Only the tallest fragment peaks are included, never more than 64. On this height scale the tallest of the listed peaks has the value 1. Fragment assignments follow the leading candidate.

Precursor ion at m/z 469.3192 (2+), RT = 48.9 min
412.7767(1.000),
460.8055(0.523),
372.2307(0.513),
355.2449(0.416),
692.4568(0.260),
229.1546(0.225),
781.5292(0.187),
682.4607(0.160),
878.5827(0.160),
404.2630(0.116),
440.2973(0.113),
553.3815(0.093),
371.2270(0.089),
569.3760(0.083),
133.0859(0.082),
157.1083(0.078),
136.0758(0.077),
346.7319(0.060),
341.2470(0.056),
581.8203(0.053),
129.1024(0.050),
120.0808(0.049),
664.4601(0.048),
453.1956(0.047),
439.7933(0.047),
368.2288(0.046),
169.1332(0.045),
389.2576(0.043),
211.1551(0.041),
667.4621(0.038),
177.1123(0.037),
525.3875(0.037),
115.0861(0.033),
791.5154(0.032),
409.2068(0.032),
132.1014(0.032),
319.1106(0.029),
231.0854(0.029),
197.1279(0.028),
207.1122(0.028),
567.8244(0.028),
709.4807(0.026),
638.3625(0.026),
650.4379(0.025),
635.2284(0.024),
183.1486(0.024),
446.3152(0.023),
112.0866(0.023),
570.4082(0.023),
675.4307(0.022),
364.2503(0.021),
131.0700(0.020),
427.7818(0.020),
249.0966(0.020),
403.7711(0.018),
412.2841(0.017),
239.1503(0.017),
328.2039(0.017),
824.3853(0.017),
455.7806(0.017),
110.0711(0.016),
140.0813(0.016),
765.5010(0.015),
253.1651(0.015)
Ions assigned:
m/z 112.0866: imm(R-17)
m/z 132.1014: y1
m/z 229.1546: y2
m/z 239.1503: b2-17
m/z 346.7319: b6-17^2
m/z 355.2449: b6^2
m/z 368.2288: y3-17
m/z 403.7711: b7^2
m/z 440.2973: b4
m/z 460.8055: parent-17^2
m/z 525.3875: a5
m/z 553.3815: b5
m/z 569.3760: y5
m/z 682.4607: y6
m/z 692.4568: b6-17
m/z 709.4807: b6
m/z 781.5292: y7
Match: RVIAIRPI [0.99]
Formula: C43H80N14O9
Calculated mass: 936.6233 Da
Error: +0.6 ppm
Matched intensity: 41%
Cleavages seen: 7 of 7
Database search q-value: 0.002
From protein: Lon protease homolog 2, peroxisomal (LONP2, Q86WA8)
Measured neutral mass: 936.624 Da

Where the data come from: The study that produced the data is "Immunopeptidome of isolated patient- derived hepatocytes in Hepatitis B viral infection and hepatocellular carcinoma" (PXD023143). The sample originates from Homo sapiens. A protease was not used on the sample before the peptides were measured. Recorded with HCD fragmentation (instrument: Orbitrap Fusion Lumos).